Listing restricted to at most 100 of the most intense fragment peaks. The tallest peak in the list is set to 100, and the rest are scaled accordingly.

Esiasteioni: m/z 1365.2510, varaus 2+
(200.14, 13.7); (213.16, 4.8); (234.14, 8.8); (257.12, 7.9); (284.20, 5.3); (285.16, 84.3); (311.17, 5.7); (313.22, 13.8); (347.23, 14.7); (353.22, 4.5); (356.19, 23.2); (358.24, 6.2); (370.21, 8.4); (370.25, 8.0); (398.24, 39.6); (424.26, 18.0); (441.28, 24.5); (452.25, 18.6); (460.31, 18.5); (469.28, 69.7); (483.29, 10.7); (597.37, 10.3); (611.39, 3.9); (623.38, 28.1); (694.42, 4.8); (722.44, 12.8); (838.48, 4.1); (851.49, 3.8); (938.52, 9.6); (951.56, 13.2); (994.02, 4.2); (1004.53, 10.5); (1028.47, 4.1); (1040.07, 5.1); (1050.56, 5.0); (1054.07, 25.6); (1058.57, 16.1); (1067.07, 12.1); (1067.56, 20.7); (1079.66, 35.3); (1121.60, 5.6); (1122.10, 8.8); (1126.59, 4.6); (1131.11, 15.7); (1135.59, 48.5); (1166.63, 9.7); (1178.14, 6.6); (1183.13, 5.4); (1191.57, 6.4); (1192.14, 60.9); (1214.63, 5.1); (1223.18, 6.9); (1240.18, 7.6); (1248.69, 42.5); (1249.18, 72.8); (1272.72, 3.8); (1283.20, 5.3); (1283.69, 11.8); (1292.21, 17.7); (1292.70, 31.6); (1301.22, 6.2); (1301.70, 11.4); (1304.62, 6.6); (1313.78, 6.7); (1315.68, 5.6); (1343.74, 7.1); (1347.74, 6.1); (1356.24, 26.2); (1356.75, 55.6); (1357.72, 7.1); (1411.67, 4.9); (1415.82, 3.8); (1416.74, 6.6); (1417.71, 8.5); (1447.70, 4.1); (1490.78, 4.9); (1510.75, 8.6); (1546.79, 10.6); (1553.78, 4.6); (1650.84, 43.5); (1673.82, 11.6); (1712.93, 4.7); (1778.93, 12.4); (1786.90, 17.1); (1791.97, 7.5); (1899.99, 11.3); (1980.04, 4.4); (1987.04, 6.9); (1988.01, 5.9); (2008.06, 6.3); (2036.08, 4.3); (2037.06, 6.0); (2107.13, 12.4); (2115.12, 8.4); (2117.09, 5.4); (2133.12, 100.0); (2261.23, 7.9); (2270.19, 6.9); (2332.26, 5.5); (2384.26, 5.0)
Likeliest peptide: GQVLAKPGSIKPHTTFESEVYILSK
Estimated confidence: 99%
Mods: none
Formula: C125H201N31O37
Backbone bonds with an ion: 22 of 24
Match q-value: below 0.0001
What each peak is: int(AK) at 200.14, int(VL) at 213.16, y2+ at 234.14, int(VLA) at 284.20, b3+ at 285.16, int(LAK) at 313.22, y3+ at 347.23, int(KPGS) at 370.21, a4+ at 370.25, b4+ at 398.24, a5+ at 441.28, b5-NH3+ at 452.25, y4+ at 460.31, b5+ at 469.28, int(PGSIK) at 483.29, b6+ at 597.37, y5+ at 623.38, b7+ at 694.42, y6+ at 722.44, b9+ at 838.48, y7+ at 851.49, y8+ at 938.52, b10+ at 951.56, b19++ at 1004.53, b20++ at 1054.07, y19++ at 1067.07, y9+ at 1067.56, b11+ at 1079.66, y20-H2O++ at 1122.10, b21-H2O++ at 1126.59, y20++ at 1131.11, b21++ at 1135.59, y21++ at 1166.63, b22-H2O++ at 1183.13, b22++ at 1192.14, y10+ at 1214.63, y22++ at 1223.18, b23++ at 1248.69, b23++ isotope at 1249.18, y23++ at 1272.72, b24-H2O++ at 1283.20, b24-NH3++ at 1283.69, b24++ at 1292.21, b24++ isotope at 1292.70, b13+ at 1313.78, y11+ at 1315.68, prec-H2O++ at 1356.24, prec-NH3++ at 1356.75, y12+ at 1416.74, y13+ at 1553.78, y14+ at 1650.84, y15+ at 1778.93, b17+ at 1791.97, a19+ at 1980.04, b19+ at 2008.06, y18+ at 2036.08, y18+ isotope at 2037.06, b20+ at 2107.13, y19-H2O+ at 2115.12, y19+ at 2133.12, y20+ at 2261.23, b21+ at 2270.19, y21+ at 2332.26

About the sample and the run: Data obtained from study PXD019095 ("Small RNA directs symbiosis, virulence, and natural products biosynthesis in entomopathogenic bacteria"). organism=Photorhabdus laumondii. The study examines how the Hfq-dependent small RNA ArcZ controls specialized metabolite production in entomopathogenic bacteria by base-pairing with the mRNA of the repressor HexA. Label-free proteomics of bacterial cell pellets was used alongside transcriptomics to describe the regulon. Cleavage enzyme: trypsin. Which instrument? Q Exactive.